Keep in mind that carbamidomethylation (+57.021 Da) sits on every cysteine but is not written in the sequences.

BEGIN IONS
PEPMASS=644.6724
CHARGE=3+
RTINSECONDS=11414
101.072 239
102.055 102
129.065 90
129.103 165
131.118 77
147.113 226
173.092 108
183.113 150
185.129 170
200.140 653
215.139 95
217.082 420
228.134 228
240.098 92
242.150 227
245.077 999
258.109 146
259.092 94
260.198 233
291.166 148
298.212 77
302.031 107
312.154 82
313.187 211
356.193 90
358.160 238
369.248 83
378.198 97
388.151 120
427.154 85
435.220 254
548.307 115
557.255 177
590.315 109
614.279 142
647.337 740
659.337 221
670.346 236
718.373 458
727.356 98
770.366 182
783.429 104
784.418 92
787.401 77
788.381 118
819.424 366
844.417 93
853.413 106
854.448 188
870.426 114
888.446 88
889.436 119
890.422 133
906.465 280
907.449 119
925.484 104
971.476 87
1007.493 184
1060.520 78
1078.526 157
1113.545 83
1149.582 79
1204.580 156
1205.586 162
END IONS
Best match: DELQALLAATSTAGSQDIK 99%
Mods: none | Precursor error: +5.5 ppm | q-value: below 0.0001 | Protein match: Alpha-1-syntrophin (SNTA1, Q13424) | Organism: Homo sapiens | Neutral mass: 1930.995 Da | Residues whose order the peaks leave open: D1-E2, Q4-A5, S15-D17
Annotation: 101.07: immonium Q, 102.06: immonium E, 129.07: internal-AG, 129.10: y1-H2O, 147.11: y1, 173.09: internal-AT, 185.13: internal-AL, 217.08: a2, 242.15: internal-LQ, 245.08: b2, 260.20: y2, 298.21: internal-ALL, 313.19: internal-LQA, 358.16: b3, 369.25: internal-ALLA, 557.26: b5, 590.32: y5, 647.34: y6, 670.35: b6, 718.37: y7, 783.43: b7, 819.42: y8, 854.45: b8, 888.45: y9-H2O, 889.44: y9-NH3, 906.47: y9, 925.48: b9, 1007.49: y10, 1060.52: y11-H2O, 1078.53: y11, 1149.58: y12

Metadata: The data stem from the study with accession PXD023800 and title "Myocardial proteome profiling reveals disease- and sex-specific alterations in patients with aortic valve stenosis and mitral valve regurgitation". The sample derives from Homo sapiens. The sample: run type: pooled QC; method: Q Exactive HF-X, label-free data-dependent acquisition, unfractionated. Proteins were subjected to digestion with trypsin. MS2 fragmentation method: HCD.